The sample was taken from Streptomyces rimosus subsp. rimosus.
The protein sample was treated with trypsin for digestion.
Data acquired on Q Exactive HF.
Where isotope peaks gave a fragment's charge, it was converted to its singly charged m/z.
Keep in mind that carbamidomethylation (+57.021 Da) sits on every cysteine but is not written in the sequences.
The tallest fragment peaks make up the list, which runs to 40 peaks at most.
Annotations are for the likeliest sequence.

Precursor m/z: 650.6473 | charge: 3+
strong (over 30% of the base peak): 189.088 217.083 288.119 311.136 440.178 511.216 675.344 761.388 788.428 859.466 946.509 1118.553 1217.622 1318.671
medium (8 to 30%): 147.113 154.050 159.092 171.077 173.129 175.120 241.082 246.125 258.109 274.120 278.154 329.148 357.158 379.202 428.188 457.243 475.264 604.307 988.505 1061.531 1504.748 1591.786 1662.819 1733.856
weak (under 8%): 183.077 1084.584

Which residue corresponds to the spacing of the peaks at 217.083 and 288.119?
Observed 71.036, residue mass 71.037, matched to alanine (A).

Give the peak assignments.
ion	m/z
y1	147.113
y2	278.154
y3	379.202
y7	761.388
y9	946.509
y10	1061.531
y11	1118.553
y12	1217.622
y13	1318.671
y14	1504.748
y15	1591.786
y16	1662.819
y17	1733.856
b2	217.083
b3	288.119
a2	189.088
internal-SW-CO	246.125
internal-SW	274.120
internal-VGDG	329.148
W immonium	159.092

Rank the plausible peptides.
SEAASWTVGDGKPGEVTMK (confidence 0.99)

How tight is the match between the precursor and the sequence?
Using the theoretical m/z of 650.6473, one obtains an error of 0.0 ppm.

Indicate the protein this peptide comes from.
Branched-chain-amino-acid aminotransferase (ilvE, A0ABY3YZ66), residues 319 to 337.

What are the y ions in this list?
y1, y2, y3, y7, y9, y10, y11, y12, y13, y14, y15, y16 and y17.

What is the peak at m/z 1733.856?
m/z 1733.856 is y17: the last 17 residues (AASWTVGDGKPGEVTMK), charge 1+.